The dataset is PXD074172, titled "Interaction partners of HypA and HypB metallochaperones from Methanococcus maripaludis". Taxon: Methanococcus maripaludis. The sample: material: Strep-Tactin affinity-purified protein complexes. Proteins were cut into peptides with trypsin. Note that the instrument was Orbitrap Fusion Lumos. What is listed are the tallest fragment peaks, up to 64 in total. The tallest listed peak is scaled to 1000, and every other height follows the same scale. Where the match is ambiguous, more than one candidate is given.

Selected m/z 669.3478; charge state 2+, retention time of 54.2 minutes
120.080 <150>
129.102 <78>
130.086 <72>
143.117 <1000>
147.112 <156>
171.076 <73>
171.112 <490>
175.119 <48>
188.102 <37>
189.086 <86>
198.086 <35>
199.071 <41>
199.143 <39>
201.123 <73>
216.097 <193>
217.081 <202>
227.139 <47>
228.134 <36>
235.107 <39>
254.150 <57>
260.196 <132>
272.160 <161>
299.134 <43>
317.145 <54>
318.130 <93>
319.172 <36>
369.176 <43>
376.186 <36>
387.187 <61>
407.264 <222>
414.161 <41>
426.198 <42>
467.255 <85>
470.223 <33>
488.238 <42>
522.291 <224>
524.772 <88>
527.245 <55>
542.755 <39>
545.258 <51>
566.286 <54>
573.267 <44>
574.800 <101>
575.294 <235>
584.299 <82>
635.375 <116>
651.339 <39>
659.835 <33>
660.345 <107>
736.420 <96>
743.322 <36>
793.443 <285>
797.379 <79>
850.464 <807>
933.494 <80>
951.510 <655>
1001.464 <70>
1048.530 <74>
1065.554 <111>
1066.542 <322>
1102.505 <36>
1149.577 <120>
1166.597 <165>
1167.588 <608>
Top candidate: AVTN[Deamidated]TGGTIDFLK (very high)
Chemical formula: C59H96N14O21
Theoretical neutral mass: 1336.6874 Da
Bonds covered: 11 of 12
Fragment annotation: 120.080 (imm. F); 129.102 (y1-18); 130.086 (y1-17); 143.117 (a2); 147.112 (y1); 171.112 (b2); 189.086 (internal TN[Deamidated]-28); 198.086 (internal TGG-18); 199.071 (internal TN[Deamidated]-18); 201.123 (internal VT); 216.097 (internal TGG); 217.081 (internal TN[Deamidated]); 254.150 (b3-18); 260.196 (y2); 272.160 (b3); 317.145 (internal TGGT); 318.130 (internal TN[Deamidated]T); 369.176 (b4-18); 376.186 (internal IDF); 387.187 (b4); 407.264 (y3); 467.255 (y9-18^2); 470.223 (b5-18); 488.238 (b5); 522.291 (y4); 524.772 (y10-18^2); 527.245 (b6-18); 545.258 (b6); 575.294 (y11-18^2); 584.299 (y11^2); 635.375 (y5); 660.345 (precursor-18^2); 736.420 (y6); 793.443 (y7); 850.464 (y8); 933.494 (y9-18); 951.510 (y9); 1048.530 (y10-18); 1066.542 (y10); 1149.577 (y11-18); 1167.588 (y11)